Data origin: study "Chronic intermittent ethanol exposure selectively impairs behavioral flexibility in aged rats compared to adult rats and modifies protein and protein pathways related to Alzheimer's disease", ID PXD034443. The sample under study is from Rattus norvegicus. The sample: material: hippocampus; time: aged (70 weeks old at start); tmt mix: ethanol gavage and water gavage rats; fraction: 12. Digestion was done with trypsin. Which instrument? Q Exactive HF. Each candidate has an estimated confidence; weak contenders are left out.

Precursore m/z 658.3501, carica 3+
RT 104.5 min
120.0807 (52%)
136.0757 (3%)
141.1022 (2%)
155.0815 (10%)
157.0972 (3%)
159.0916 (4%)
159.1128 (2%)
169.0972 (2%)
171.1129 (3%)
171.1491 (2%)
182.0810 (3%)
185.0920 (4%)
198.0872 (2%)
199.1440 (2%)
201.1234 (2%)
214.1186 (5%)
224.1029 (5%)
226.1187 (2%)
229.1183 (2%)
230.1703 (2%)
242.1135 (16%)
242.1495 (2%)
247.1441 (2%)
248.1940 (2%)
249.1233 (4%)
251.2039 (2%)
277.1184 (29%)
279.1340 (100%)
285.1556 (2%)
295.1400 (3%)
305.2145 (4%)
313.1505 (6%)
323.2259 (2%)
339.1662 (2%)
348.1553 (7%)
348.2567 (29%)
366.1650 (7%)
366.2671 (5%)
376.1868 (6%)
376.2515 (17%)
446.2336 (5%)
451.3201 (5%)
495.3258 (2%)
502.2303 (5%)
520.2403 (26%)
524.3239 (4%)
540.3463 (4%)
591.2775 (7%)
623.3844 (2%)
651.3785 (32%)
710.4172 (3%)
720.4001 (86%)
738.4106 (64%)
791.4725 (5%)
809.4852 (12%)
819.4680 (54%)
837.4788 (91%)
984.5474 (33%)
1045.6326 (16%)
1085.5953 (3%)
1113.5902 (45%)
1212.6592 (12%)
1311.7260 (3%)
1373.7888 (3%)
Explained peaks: y1 +Y = 182.0810, y2 +P = 279.1340, y3 +S = 366.1650, y5 +PG = 520.2403, y6 +A = 591.2775, b1 +[+304.2071]-A = 376.2515, b3 +FQ = 651.3785, b4 +S = 738.4106, b5 +V = 837.4788, b6 +F = 984.5474, b7 +E = 1113.5902, b8 +V = 1212.6592, b9 +V = 1311.7260, y3-H2O = 348.1553, y5-H2O = 502.2303, b4-H2O = 720.4001, b5-H2O = 819.4680, a1 = 348.2567, a2 = 495.3258, a3 = 623.3844, a4 = 710.4172, a5 = 809.4852, a7 = 1085.5953, internal AP-CO = 141.1022, internal PG = 155.0815, internal SP-CO = 157.0972, internal AP = 169.0972, internal VA = 171.1129, internal VV-CO = 171.1491, internal SP = 185.0920, internal VV = 199.1440, internal EV-CO = 201.1234, internal PGS-H2O = 224.1029, internal APG = 226.1187, internal EV = 229.1183, internal PGS = 242.1135, internal VAA = 242.1495, internal VF = 247.1441, internal FE-CO = 249.1233, internal FE = 277.1184, internal APGS = 313.1505, internal PGSP = 339.1662, internal VFE = 376.1868, imm(F) = 120.0807, imm(Y) = 136.0757, tag ion = 305.2145
ID: [+304.2071]-AFQSVFEVVAAPGSPY (99%)
Modifications: a TMTpro tag on the N-terminus; Molecular formula: C87[13C]7H138N18[15N]2O26; Monoisotopic mass: 1972.0267 Da; Bond coverage: 13 of 15; Protein match: Huntingtin (Htt, P51111); Location: 3079-3094; Species: Rattus norvegicus; Specificity: one end was not made by the enzyme